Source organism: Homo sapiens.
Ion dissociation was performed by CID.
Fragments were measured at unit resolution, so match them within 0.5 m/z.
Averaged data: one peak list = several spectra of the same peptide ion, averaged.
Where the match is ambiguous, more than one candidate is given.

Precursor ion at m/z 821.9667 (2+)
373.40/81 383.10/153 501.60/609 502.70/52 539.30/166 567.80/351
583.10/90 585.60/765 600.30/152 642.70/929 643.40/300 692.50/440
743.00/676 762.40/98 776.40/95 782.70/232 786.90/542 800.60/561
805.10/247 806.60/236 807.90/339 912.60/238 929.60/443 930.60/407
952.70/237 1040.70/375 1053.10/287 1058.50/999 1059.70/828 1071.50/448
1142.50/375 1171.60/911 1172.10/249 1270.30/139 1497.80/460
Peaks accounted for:
373.40,y3
501.60,y4
502.70,y4 M+1
585.60,b6
692.50,b13++
743.00,y13++
786.90,y14++
800.60,y7
912.60,y8-NH3
929.60,y8
1058.50,y9
1059.70,y9 M+1
1071.50,b10
1142.50,b11
1171.60,y10
Plausible peptides: {"ASAELIEEEVAKLLK": 0.99}
Elemental formula: C73H127N17O25
Explained intensity: 59%
Backbone bonds with an ion: 10 of 14
Protein match: Histidine--tRNA ligase, cytoplasmic (HARS1, P12081)
Protein's organism: Homo sapiens